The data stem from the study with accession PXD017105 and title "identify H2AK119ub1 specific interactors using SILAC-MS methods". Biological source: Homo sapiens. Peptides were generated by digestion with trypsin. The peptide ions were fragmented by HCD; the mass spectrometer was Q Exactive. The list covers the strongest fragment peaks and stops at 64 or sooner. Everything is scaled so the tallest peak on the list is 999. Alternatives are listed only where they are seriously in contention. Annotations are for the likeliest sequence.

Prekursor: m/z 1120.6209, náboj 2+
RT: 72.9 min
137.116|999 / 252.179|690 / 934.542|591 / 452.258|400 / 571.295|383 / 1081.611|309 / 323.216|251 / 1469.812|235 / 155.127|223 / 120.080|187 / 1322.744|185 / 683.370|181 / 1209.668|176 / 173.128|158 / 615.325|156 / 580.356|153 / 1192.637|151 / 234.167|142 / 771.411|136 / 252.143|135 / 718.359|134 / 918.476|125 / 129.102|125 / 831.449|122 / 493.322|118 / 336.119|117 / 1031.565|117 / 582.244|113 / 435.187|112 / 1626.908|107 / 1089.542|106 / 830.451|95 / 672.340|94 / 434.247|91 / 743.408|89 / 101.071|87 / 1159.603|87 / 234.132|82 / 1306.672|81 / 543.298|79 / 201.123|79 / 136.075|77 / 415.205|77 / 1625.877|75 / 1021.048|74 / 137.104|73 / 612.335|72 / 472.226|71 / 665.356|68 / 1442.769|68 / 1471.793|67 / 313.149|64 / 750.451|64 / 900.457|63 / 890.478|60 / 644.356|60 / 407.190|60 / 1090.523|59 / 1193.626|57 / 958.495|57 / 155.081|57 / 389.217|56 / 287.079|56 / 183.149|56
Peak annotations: y1 (155.127), y2 (252.179), y3 (323.216), y5 (493.322), y6 (580.356), y8 (750.451), y10 (934.542), y11 (1081.611), y12 (1209.668), y13 (1322.744), y14 (1469.812), b2 (201.123), b4 (452.258), b5 (615.325), b6 (672.340), b7 (771.411), b8 (918.476), b9 (1031.565), b11 (1306.672), y1-H2O (137.116), y2-H2O (234.167), y12-NH3 (1192.637), b4-H2O (434.247), b8-H2O (900.457), a2 (173.128), a8 (890.478), internal K[Label:13C(6)15N(2)]D (252.143), internal DYG (336.119), internal FIQ (389.217), internal K[Label:13C(6)15N(2)]DY (415.205), internal DYGV (435.187), internal K[Label:13C(6)15N(2)]DYG (472.226), imm. Q (101.071), imm. F (120.080), imm. Y (136.075)
Leading candidate: SIK[Label:13C(6)15N(2)]DYGVFIQFPSGLSGLAPK[Label:13C(6)15N(2)] - 99%
Elemental formula: C93[13C]12H162N20[15N]4O29
Monoisotopic mass: 2239.2224 Da
Share of listed intensity explained: 71%
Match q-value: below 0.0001
Protein match: Protein RRP5 homolog (PDCD11, Q14690)
Protein's organism: Homo sapiens